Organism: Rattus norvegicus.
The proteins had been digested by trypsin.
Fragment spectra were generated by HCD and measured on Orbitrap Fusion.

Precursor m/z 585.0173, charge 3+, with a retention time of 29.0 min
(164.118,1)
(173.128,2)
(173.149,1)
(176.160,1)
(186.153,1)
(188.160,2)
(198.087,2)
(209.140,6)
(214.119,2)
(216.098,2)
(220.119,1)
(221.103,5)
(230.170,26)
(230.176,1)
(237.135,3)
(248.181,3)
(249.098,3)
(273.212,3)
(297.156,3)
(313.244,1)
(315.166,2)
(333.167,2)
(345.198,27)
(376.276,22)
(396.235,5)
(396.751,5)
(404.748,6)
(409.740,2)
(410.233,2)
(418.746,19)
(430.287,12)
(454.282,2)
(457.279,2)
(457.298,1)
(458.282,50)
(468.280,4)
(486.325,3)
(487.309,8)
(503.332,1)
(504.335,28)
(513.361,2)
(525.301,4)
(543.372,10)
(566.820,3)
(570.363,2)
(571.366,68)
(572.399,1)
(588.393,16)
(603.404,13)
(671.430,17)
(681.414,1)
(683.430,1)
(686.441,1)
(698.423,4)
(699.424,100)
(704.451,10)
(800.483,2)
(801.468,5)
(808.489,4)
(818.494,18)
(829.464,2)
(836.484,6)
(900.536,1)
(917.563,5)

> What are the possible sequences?
1. [+229.1629]-DLLQHVNTVQK[+229.1629]: firm, 99%

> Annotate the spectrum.
198.087 is int(NT-H2O); 209.140 is int(HV-CO); 214.119 is int(VN); 216.098 is int(NT); 230.170 is tag ion; 237.135 is int(HV); 297.156 is int(VNT-H2O); 315.166 is int(VNT); 345.198 is b1; 376.276 is y1; 409.740 is b5-H2O++; 410.233 is b5-NH3++; 418.746 is b5++; 430.287 is a2; 458.282 is b2; 468.280 is b6++; 486.325 is y2-H2O; 487.309 is y2-NH3; 504.335 is y2; 525.301 is b7++; 543.372 is a3; 566.820 is b8-H2O++; 571.366 is b3; 603.404 is y3; 671.430 is a4; 681.414 is b4-H2O; 686.441 is y4-H2O; 699.424 is b4; 704.451 is y4; 800.483 is y5-H2O; 801.468 is y5-NH3; 808.489 is a5; 818.494 is y5; 836.484 is b5; 900.536 is y6-NH3; 917.563 is y6

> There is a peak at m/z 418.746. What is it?
m/z 418.746, ion b5++, the first 5 residues (DLLQH), charge 2+.